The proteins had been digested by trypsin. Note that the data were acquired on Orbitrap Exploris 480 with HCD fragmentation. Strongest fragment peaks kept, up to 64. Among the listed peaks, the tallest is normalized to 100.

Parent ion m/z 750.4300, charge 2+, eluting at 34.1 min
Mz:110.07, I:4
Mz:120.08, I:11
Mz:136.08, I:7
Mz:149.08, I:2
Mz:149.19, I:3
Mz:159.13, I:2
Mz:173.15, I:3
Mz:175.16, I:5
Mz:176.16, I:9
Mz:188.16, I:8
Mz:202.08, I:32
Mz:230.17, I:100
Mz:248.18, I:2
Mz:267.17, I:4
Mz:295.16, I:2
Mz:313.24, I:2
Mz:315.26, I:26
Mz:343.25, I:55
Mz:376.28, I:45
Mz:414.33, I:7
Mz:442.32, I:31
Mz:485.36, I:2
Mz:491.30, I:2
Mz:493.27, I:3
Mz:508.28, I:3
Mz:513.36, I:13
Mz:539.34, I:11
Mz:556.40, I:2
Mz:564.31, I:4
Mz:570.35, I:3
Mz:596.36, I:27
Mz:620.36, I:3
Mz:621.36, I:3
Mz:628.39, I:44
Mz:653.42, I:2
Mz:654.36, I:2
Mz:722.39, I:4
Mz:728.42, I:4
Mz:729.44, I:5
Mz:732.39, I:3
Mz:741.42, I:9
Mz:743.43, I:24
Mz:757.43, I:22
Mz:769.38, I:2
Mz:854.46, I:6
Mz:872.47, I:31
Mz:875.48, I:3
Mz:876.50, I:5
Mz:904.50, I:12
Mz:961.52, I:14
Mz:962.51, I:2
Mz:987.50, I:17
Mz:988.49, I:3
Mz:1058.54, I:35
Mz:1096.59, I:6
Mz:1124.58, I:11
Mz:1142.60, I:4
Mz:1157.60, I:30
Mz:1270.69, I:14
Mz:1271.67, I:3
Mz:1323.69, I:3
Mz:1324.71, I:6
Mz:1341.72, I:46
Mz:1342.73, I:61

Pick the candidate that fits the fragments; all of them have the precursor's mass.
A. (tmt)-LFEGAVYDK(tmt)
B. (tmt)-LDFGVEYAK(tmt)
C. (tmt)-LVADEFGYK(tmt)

C, (tmt)-LVADEFGYK(tmt). How many b and y ions does each candidate match? 6 for A, 4 for B and 16 for C.

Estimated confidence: 99%
Ions assigned:
120.08 immonium F
136.08 immonium Y
230.17 tag ion
315.26 a(1)
343.25 b(1)
376.28 y(1)
414.33 a(2)
442.32 b(2)
485.36 a(3)
513.36 b(3)
539.34 y(2)
596.36 y(3)
628.39 b(4)
729.44 a(5)
741.42 parent-18^2+
743.43 y(4)
757.43 b(5)
854.46 y(5)-18
872.47 y(5)
876.50 a(6)
904.50 b(6)
961.52 b(7)
987.50 y(6)
1058.54 y(7)
1096.59 a(8)
1124.58 b(8)
1157.60 y(8)